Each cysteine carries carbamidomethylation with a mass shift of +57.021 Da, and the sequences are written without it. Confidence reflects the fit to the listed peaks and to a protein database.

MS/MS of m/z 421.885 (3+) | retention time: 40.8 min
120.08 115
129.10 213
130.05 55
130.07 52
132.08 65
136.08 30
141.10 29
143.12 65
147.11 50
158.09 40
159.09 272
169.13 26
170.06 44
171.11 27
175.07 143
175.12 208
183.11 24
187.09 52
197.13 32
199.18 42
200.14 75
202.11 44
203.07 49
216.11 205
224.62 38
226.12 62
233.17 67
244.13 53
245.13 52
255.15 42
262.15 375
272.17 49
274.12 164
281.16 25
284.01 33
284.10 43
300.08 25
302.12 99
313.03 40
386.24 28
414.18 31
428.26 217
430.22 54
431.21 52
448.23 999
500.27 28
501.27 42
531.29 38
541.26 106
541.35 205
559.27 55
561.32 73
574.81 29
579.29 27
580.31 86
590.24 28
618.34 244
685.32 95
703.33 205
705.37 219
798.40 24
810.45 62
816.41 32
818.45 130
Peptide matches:
  DSDKLSGLWSR 0.99
Formula: C54H86N16O19
Theoretical neutral mass: 1262.6255 Da
Matched intensity: 66%
Protein's organism: Homo sapiens
Observed mass: 1262.633 Da
Fragment matches:
- GL-CO internal, 143.12
- y1-NH3, 158.09
- imm(W), 159.09
- GL internal, 171.11
- a2, 175.07
- y1, 175.12
- b2, 203.07
- y3-NH3^2, 216.11
- y3^2, 224.62
- DK internal, 244.13
- y2-NH3, 245.13
- y2, 262.15
- WS internal, 274.12
- y4^2, 281.16
- b3-H2O, 300.08
- KLSG internal, 386.24
- y3-H2O, 430.22
- y3-NH3, 431.21
- y3, 448.23
- y9^2, 531.29
- b5-H2O, 541.26
- b5, 559.27
- y4, 561.32
- y10^2, 574.81
- y5, 618.34
- b7-H2O, 685.32
- b7, 703.33
- y6, 705.37
- b8-H2O, 798.40
- b8, 816.41
- y7, 818.45

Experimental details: The sample comes from Homo sapiens. Fragmentation = HCD.